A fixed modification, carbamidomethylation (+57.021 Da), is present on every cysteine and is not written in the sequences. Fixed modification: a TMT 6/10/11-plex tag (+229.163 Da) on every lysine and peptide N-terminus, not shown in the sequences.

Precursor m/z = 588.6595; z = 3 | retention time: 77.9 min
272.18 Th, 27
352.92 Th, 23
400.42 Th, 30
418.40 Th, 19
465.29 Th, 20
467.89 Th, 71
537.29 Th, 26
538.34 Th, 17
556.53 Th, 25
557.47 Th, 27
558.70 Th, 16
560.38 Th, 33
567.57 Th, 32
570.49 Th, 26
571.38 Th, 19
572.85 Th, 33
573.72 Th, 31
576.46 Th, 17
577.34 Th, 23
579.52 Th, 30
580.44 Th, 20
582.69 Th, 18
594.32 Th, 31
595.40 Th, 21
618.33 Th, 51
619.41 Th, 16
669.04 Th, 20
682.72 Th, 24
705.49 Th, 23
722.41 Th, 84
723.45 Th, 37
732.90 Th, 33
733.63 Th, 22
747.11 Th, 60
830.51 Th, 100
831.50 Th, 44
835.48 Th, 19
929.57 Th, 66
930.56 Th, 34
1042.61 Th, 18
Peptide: LSTSPDVIQGHQPR (prob. 99%)
Chemical formula: C73[13C]4H127N22[15N]O24
Calculated mass: 1762.9529 Da
Intensity explained: 62%
Bonds covered: 8 of 13
Protein match: Ubiquitin-conjugating enzyme E2 J1 (UBE2J1, Q9Y385)
Position in protein: 265-278
Residues whose order the peaks leave open: L1-S4, P5-D6, P13-R14
Interpreted peaks: y2 = 272.18; y3 = 400.42; y4 = 537.29; y5 = 594.32; y6 = 722.41; y7 = 835.48; y7²⁺ = 418.40; y8²⁺ = 467.89; b4 = 618.33; b6 = 830.51; b7 = 929.57; b7²⁺ = 465.29; b8 = 1042.61; b11²⁺ = 682.72; b12²⁺ = 747.11; precursor-H2O³⁺ = 582.69; b4 13C = 619.41; y6 13C = 723.45; b6 13C = 831.50; b7 13C = 930.56

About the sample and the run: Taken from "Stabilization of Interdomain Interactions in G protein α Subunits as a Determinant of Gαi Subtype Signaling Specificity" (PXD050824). The sample originates from Homo sapiens. Proteins were cut into peptides with trypsin. Measured on Orbitrap Fusion (CID). Fragment m/z values are accurate only to about 0.5.